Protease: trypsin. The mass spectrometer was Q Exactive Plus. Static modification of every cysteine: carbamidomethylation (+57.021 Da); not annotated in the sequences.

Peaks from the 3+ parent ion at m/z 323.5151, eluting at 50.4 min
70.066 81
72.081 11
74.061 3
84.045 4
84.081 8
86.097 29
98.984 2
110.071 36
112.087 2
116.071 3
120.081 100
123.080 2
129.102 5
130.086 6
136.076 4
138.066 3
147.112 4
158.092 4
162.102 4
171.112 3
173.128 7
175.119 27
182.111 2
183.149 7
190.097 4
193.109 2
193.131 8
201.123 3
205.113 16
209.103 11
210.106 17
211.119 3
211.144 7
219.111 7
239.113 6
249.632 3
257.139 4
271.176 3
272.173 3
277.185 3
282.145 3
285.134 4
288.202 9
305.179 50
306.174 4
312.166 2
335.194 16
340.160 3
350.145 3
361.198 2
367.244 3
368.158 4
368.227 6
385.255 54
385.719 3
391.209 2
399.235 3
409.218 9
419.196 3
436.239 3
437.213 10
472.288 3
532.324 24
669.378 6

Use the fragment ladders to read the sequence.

At charge 3+, a precursor m/z of 323.5151 gives a neutral mass of 967.523 Da.

Reading from the C-terminal end, the y series starts at water plus a proton (19.018):
y1 175.119: +156.101 = R
y2 288.202: +113.083 = L/I
y3 385.255: +97.053 = P
y4 532.324: +147.069 = F
y5 669.378: +137.054 = H
Remaining mass between the last y ion and MH+: 299.15 = a gap, perhaps L/I + W

That gives <gap 299.15>HFPLR; these steps do not settle the rest. L is written for L/I.

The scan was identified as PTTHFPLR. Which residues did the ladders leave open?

299.15 Da is PTT, whose residues add up to 299.148.
Its calculated mass is 967.524 Da, and the precursor gives 967.523.

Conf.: confident
Annotation: imm P 70.07, imm T 74.06, imm L/I 86.10, imm H 110.07, imm R-NH3 112.09, imm F 120.08, y1-NH3 158.09, a2 171.11, y1 175.12, int. PL-CO 183.15, y3++ 193.13, b4-H2O++ 210.11, int. TH-CO 211.12, int. PL 211.14, b4++ 219.11, int. TH 239.11, int. HF-CO 257.14, y2-NH3 271.18, b3-H2O 282.15, int. HF 285.13, y2 288.20, y5++ 335.19, int. TTH 340.16, y3-H2O 367.24, y3-NH3 368.23, y3 385.26, y6++ 385.72, a4 409.22, y7++ 436.24, b4 437.21, y4 532.32, y5 669.38